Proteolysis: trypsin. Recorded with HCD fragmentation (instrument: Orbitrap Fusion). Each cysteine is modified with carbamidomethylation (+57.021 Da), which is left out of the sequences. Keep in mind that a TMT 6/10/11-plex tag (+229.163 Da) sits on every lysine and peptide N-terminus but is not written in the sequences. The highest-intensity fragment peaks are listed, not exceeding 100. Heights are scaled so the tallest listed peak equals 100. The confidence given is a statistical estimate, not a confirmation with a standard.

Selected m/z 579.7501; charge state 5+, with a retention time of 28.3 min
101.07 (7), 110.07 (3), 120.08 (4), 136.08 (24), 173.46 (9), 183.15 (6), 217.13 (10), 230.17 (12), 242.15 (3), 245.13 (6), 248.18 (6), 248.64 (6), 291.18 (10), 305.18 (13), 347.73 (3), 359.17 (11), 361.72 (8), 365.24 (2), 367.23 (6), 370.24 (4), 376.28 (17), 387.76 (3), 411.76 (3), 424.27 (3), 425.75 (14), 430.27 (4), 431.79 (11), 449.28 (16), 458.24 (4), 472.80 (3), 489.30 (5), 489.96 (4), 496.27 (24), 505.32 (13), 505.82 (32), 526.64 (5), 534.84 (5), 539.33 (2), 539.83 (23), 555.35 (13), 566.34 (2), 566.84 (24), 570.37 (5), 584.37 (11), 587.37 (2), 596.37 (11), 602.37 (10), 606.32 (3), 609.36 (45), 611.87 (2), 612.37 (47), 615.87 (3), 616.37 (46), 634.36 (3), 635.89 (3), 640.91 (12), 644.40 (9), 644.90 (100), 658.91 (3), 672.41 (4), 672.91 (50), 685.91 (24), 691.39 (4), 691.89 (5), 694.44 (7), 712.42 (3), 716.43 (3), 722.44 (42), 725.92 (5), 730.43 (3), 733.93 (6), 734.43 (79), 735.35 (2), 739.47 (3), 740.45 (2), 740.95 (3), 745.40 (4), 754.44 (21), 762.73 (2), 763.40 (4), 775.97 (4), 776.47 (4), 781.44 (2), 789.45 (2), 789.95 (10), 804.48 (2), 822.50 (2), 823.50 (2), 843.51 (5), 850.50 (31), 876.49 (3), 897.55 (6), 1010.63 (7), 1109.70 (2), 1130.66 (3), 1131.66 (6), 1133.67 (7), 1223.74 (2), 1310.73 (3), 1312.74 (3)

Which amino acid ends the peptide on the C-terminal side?
Lysine (K).

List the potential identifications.
#1 M[Oxidation]KPLMGVIYVPLTDKEK (prob. 0.90)
#2 MKPLM[Oxidation]GVIYVPLTDKEK (prob. 0.05)

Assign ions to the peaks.
376.28	y1 +K
505.32	y2 +E
431.79	y3^2 +K
489.30	y4^2 +D
539.83	y5^2 +T
596.37	y6^2 +L
644.90	y7^2 +P
430.27	y7^3
694.44	y8^2 +V
775.97	y9^2 +Y
472.80	b4^2
566.84	b6^2 +MG
616.37	b7^2 +V
672.91	b8^2 +I
754.44	b9^2 +Y
587.37	y6-18^2
635.89	y7-18^2
823.50	y10-18^2
136.08	imm. Y
230.17	cleaved tag
776.47	y9^2 iso1